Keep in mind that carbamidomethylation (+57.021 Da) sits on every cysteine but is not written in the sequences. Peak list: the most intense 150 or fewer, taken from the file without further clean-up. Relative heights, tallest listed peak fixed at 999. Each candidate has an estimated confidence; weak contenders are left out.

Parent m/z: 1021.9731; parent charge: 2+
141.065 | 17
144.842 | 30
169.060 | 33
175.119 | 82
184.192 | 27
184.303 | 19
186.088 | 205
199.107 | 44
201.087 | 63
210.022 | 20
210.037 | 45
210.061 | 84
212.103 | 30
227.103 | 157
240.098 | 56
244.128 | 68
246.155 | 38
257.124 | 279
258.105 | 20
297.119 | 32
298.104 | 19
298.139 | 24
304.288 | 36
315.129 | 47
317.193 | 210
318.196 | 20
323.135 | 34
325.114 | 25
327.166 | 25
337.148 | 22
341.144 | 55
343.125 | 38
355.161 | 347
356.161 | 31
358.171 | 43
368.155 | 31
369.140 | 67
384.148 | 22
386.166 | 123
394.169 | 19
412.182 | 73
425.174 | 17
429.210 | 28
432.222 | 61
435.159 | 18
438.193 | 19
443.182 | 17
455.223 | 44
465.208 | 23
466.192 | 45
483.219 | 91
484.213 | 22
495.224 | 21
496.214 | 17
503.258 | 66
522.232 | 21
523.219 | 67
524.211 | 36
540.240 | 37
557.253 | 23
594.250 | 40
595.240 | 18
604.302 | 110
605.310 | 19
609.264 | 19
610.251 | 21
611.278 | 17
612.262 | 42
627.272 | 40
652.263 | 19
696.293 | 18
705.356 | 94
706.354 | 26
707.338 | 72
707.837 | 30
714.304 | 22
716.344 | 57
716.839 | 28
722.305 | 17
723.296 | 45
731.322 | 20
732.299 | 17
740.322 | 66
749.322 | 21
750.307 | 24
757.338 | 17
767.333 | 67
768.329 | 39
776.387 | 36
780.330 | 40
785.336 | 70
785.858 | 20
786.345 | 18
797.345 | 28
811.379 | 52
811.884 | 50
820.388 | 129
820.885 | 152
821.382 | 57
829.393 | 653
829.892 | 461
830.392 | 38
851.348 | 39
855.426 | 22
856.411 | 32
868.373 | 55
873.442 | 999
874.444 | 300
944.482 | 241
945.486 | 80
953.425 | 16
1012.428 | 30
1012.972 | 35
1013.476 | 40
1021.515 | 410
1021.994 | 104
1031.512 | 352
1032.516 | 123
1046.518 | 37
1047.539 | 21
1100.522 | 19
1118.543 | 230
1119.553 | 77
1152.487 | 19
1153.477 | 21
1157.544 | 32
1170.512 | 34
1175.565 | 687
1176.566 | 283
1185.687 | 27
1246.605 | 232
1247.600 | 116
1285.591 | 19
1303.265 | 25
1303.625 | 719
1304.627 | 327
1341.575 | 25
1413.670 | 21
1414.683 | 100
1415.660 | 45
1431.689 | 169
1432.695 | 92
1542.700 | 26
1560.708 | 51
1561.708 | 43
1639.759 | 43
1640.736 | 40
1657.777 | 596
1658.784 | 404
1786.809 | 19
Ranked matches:
  ANAEPEQGAGSSAPATTADAAR - confident, 99%
Monoisotopic mass: 2041.9301 Da; Matched intensity: 83%; Cleavages seen: 20 of 21; From protein: PCI domain-containing protein (TGGT1_292220, A0A125YZM3); Position in protein: 89-110; Protein's organism: Toxoplasma gondii; Measured neutral mass: 2041.932 Da; Order not fixed by the main ion series: A1-N2
Annotation: y1 (175.119), y2 (246.155), y3 (317.193), y4 (432.222), y5 (503.258), y6 (604.302), y7 (705.356), y8 (776.387), y9 (873.442), y10 (944.482), y11 (1031.512), y12 (1118.543), y13 (1175.565), y14 (1246.605), y15 (1303.625), y16 (1431.689), y16^2 (716.344), y17 (1560.708), y18 (1657.777), y18^2 (829.393), y19 (1786.809), b2 (186.088), b3 (257.124), b4 (386.166), b5 (483.219), b6 (612.262), b7 (740.322), b8 (797.345), b9 (868.373), b11 (1012.428), b13 (1170.512), y9-H2O (855.426), y9-NH3 (856.411), y12-H2O (1100.522), y13-H2O (1157.544), y16-H2O (1413.670), y16-H2O^2 (707.338), y17-H2O (1542.700), y18-H2O (1639.759), y18-NH3 (1640.736), y18-H2O^2 (820.388), y18-NH3^2 (820.885), b2-NH3 (169.060), b3-NH3 (240.098), b4-H2O (368.155), b4-NH3 (369.140), b5-H2O (465.208), b5-NH3 (466.192), b6-H2O (594.250), b6-NH3 (595.240), b7-H2O (722.305), b7-NH3 (723.296), b9-NH3 (851.348), b13-H2O (1152.487), b13-NH3 (1153.477), a4 (358.171), a5 (455.223), prec-H2O^2 (1012.972), int. EP-CO (199.107), int. AE (201.087), int. EP (227.103), int. NAE-H2O (297.119), int. AEP (298.139), int. NAE (315.129), int. SAPA (327.166), int. PEQ-H2O (337.148), int. PEQ (355.161), int. NAEP (412.182), int. PEQGAG (540.240), int. PATTAD (557.253), y3 iso1 (318.196), int. PEQ iso1 (356.161), y6 iso1 (605.310), y7 iso1 (706.354), y16-H2O^2 iso1 (707.837), y16^2 iso1 (716.839), y18-NH3^2 iso1 (821.382), y18^2 iso1 (829.892), y18^2 iso2 (830.392), y9 iso1 (874.444), y10 iso1 (945.486), prec-H2O^2 iso1 (1013.476), y11 iso1 (1032.516), y12 iso1 (1119.553), y13 iso1 (1176.566), y14 iso1 (1247.600), y15 iso1 (1304.627), y16 iso1 (1432.695), y17 iso1 (1561.708), y18 iso1 (1658.784)

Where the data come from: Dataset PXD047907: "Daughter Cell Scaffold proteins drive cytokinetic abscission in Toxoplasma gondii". Sample origin: Toxoplasma gondii GT1. Recorded for this sample: material: tachyzoites. Protease used: trypsin. Spectra from Q Exactive.